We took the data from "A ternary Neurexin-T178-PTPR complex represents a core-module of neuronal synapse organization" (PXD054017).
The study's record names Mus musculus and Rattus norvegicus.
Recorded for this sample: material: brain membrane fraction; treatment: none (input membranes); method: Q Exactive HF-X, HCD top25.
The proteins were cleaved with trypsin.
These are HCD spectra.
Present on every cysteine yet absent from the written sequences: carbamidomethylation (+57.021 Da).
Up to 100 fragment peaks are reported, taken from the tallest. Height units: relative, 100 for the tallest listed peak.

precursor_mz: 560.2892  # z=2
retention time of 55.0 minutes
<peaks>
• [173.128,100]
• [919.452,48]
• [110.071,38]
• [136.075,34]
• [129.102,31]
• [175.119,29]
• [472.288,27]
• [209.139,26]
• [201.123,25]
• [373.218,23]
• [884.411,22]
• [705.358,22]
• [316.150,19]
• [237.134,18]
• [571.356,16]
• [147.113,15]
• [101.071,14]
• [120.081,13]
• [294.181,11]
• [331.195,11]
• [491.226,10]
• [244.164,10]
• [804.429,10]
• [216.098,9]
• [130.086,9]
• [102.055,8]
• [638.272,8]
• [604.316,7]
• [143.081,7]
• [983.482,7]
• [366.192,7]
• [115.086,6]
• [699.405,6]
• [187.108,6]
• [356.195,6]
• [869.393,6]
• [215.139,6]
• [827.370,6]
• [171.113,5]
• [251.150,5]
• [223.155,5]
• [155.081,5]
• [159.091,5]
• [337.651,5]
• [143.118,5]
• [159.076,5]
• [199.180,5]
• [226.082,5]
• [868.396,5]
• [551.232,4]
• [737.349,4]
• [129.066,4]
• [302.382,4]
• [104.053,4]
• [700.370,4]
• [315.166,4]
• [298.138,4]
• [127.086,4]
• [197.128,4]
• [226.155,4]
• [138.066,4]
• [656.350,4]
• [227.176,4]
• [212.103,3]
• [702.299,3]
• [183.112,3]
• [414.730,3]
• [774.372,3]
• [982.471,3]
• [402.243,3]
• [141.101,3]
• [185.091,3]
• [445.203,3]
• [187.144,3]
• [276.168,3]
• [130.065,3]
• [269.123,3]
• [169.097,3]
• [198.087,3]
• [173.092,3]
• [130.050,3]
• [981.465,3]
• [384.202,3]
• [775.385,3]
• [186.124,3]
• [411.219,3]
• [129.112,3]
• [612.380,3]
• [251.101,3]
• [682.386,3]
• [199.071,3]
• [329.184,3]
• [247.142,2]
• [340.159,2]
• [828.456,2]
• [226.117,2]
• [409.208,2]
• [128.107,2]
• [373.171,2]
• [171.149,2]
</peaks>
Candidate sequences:
  TVDVTICSPK (confidence 0.99)
PTMs: only the fixed ones | Formula: C47H82N12O17S | Precursor error: -0.3 ppm | Bonds covered: 8 of 9 | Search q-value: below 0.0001 | Observed mass: 1118.564 Da | Order taken from the database: T1-V2
Interpreted peaks: {"147.113": "y1+", "244.164": "y2+", "331.195": "y3+", "491.226": "y4+", "604.316": "y5+", "705.358": "y6+", "804.429": "y7+", "919.452": "y8+", "201.123": "b2+", "316.150": "b3+", "129.102": "y1-H2O+", "130.086": "y1-NH3+", "226.155": "y2-H2O+", "183.112": "b2-H2O+", "298.138": "b3-H2O+", "173.128": "a2+"}
Another precursor seems to contribute: HVFVGGDDFK (2+), giving b2+ 237.134, y2+ 294.181, b3+ 384.202, y3+ 409.208, y6+ 638.272, y7+ 737.349, b8+ 827.370, y8+ 884.411, y9+ 983.482